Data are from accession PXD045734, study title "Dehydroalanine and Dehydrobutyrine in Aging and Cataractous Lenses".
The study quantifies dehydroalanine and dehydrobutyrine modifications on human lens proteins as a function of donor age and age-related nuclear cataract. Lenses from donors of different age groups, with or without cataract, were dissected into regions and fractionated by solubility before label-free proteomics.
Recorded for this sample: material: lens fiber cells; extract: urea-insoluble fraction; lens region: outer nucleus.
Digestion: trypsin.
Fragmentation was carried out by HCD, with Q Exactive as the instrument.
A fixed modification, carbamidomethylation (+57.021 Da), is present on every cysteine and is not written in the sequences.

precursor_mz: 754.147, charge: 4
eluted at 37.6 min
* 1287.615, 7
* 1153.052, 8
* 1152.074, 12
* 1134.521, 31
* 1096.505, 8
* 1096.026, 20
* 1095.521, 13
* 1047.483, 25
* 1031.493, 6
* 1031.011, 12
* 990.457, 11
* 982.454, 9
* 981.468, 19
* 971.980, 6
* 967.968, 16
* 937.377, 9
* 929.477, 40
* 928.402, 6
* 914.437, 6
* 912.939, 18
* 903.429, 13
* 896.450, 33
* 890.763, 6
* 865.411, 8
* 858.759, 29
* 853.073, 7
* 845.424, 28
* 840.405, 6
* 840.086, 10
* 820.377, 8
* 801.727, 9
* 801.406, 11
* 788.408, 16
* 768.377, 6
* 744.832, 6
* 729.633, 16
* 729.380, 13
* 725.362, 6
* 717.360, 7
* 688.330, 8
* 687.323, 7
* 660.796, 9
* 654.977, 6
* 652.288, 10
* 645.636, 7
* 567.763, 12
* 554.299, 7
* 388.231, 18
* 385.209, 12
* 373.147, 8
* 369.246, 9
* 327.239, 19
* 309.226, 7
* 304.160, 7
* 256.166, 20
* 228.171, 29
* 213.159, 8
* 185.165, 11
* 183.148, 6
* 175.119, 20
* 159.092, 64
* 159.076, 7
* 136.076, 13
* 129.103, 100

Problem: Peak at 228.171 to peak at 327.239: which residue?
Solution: Difference 99.068, in line with valine (V) (residue mass 99.068).

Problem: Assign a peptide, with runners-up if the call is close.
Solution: VKVLGDVIEVHGKHEERQDEHGFISR
Match confidence: secure

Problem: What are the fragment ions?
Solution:
175.119,y1 +R
845.424,y7
687.323,y11++
820.377,y13++ +HE
912.939,y15++ +GK
981.468,y16++ +H
1031.011,y17++ +V
1095.521,y18++ +E
1152.074,y19++ +I
768.377,y19+++
801.406,y20+++ +V
1287.615,y22++ +GD
858.759,y22+++
896.450,y23+++ +L
929.477,y24+++ +V
729.380,y25++++ +K
228.171,b2 +VK
327.239,b3 +V
309.226,b3-H2O
385.209,internal-VLGD
729.633,y25++++ isotope
1096.026,y18++ isotope